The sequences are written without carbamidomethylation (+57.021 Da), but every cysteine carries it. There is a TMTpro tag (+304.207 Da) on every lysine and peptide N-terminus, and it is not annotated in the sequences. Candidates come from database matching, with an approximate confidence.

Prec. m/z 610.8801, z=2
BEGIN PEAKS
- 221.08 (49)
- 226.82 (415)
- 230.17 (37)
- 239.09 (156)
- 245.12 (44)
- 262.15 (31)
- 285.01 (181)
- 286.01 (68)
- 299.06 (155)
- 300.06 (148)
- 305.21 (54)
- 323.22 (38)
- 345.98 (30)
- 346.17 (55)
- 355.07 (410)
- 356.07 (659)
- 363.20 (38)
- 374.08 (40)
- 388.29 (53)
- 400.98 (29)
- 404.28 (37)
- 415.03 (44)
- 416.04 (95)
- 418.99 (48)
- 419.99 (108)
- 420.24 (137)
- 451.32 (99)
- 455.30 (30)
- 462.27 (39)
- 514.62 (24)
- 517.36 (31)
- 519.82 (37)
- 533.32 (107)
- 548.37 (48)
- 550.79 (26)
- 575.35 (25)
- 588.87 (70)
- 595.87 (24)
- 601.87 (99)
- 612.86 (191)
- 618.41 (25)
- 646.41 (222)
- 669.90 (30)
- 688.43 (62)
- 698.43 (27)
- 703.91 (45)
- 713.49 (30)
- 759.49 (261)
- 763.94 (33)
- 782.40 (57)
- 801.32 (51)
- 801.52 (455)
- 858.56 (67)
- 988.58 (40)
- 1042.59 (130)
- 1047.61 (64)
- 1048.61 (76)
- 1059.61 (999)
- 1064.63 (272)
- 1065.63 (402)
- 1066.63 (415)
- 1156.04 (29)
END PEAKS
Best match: DILLVTSR (prob. 0.99)
Elemental formula: C48[13C]7H98N12[15N]2O16; Monoisotopic mass: 1219.7461 Da; Bond coverage: 6 of 7; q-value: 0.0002; Species: Bdellovibrio bacteriovorus
Assigned peaks:
262.15,y(2)
363.20,y(3)
462.27,y(4)
575.35,y(5)
688.43,y(6)
801.52,y(7)
420.24,b(1)
533.32,b(2)
646.41,b(3)
759.49,b(4)
858.56,b(5)
245.12,y(2)-NH3
346.17,y(3)-NH3
618.41,a(3)
601.87,parent-H2O^2
305.21,cleaved tag

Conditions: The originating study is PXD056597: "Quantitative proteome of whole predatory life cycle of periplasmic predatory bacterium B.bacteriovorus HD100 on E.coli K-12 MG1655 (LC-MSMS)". The specimen is from Bdellovibrio bacteriovorus HD100. Conditions of this sample: strain: HD100 and K-12 MG1655; material: cell pellet; genotype: wild type; medium: Ca/HEPES buffer. Proteolysis: trypsin. Acquired on Orbitrap Fusion Lumos.